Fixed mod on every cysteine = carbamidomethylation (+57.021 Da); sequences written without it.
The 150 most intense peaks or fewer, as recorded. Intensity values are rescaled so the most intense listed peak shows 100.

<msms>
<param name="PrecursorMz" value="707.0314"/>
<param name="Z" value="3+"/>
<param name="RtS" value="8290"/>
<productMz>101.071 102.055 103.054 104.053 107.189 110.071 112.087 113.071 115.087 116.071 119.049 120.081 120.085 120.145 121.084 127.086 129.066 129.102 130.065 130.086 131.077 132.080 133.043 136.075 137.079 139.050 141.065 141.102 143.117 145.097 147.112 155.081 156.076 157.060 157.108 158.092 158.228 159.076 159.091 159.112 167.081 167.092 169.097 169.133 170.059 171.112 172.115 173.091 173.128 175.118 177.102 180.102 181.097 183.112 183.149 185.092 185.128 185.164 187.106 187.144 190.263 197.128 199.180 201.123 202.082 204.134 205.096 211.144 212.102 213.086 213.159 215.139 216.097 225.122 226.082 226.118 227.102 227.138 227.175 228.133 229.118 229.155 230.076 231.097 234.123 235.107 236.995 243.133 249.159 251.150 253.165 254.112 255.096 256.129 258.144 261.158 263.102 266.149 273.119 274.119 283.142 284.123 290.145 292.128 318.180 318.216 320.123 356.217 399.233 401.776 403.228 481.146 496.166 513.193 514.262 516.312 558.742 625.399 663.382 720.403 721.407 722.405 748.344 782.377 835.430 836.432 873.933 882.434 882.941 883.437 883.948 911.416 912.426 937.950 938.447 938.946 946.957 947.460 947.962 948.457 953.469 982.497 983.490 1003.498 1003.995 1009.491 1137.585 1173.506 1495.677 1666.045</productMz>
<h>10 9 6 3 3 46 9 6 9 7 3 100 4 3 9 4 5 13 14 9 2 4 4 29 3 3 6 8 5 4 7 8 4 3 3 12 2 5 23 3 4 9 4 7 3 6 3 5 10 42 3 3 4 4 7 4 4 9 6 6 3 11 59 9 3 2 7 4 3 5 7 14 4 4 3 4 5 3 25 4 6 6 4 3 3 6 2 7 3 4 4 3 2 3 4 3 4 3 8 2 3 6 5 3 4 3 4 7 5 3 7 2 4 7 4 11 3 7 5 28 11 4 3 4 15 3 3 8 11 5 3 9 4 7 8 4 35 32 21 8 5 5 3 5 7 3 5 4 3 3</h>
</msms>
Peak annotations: 175.118 -> y1, 290.145 -> y2, 403.228 -> y3, 516.312 -> y4, 663.382 -> y5, 720.403 -> y6, 835.430 -> y7, 982.497 -> y8, 882.434 -> y15++, 946.957 -> y16++, 1003.498 -> y17++, 227.175 -> b2, 356.217 -> b3, 625.399 -> b5, 1137.585 -> b10, 157.108 -> y1-H2O, 158.092 -> y1-NH3, 273.119 -> y2-NH3, 937.950 -> y16-H2O++, 199.180 -> a2, 127.086 -> internal-PG-CO, 155.081 -> internal-PG, 177.102 -> internal-GF-CO, 201.123 -> internal-LD-CO, 202.082 -> internal-ND-CO, 205.096 -> internal-GF, 215.139 -> internal-LE-CO, 225.122 -> internal-LE-H2O, 229.118 -> internal-LD, 230.076 -> internal-ND, 235.107 -> internal-DF-CO, 243.133 -> internal-LE, 261.158 -> internal-FL, 263.102 -> internal-DF, 284.123 -> internal-PGE, 318.180 -> internal-GFL, 320.123 -> internal-FDG, 399.233 -> internal-ELR, 513.193 -> internal-PGEND, 102.055 -> immonium E, 112.087 -> immonium R-NH3, 120.081 -> immonium F, 121.084 -> immonium F 13C, 721.407 -> y6 13C, 722.405 -> y6 13C2, 836.432 -> y7 13C, 882.941 -> y15++ 13C, 883.437 -> y15++ 13C2, 938.447 -> y16-H2O++ 13C, 938.946 -> y16-H2O++ 13C2, 947.460 -> y16++ 13C, 947.962 -> y16++ 13C2, 948.457 -> y16++ 13C3, 1003.995 -> y17++ 13C
Proposed peptides:
#1 LLELRPGENDFDGFLLDR (99%)
Mods: none
Theoretical neutral mass: 2118.0746 Da
Mass error: -1.0 ppm
Matched intensity: 55%
Backbone bonds with an ion: 12 of 17
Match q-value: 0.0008
From protein: Peptidase_M14 domain-containing protein (Bm11718, A0A4E9FK49)
Peptide ends: one end was not made by the enzyme
Stretches of unproven order: L4-R5, P6-D10

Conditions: Sample species: Brugia malayi. The sample: material: microfilariae; time: microfilariae; treatment: PNGase F deglycosylation in 18O water; extract: total tryptic peptides (no enrichment). Peptides were generated by digestion with trypsin. Spectra were recorded on Q Exactive using HCD fragmentation.